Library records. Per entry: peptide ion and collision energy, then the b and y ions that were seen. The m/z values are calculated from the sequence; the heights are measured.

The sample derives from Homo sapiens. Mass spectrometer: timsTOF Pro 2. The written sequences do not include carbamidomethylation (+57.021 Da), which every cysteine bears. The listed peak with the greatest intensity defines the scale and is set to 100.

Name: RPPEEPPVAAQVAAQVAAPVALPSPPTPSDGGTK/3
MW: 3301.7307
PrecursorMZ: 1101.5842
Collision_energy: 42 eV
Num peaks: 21
362.203 41 y4
477.230 46 y5
522.777 67 b10++
570.780 64 y12++
609.299 41 b5
636.341 64 b12++
661.315 37 y7
707.378 66 b14++
760.901 64 y16++
771.407 30 b15++
796.420 41 y17++
820.941 68 b16++
856.460 100 b17++
891.979 52 b18++
956.468 20 y10
973.510 30 b9
1043.500 53 y11
1082.100 35 b22++
1140.553 58 y12
1253.637 10 y13
1520.796 64 y16

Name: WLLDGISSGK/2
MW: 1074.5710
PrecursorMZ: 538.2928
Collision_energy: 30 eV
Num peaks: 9
291.166 29 y3
300.171 12 b2
378.198 4 y4
491.282 14 y5
548.304 61 y6
663.331 44 y7
776.415 100 y8
889.499 38 y9
929.473 15 b9

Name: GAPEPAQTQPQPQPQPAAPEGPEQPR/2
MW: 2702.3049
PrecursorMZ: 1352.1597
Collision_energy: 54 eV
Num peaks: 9
523.251 68 b6
626.326 100 y5
752.357 76 b8
880.416 69 b9
909.442 57 y8
977.469 48 b10
980.480 58 y9
1148.569 48 y11
1373.681 43 y13

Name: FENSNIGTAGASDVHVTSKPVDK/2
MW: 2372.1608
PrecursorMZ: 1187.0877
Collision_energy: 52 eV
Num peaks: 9
391.161 42 b3
458.261 65 y4
592.236 100 b5
705.320 46 b6
762.342 6 b7
774.436 50 y7
873.504 71 y8
1109.631 26 y10
1439.749 12 y14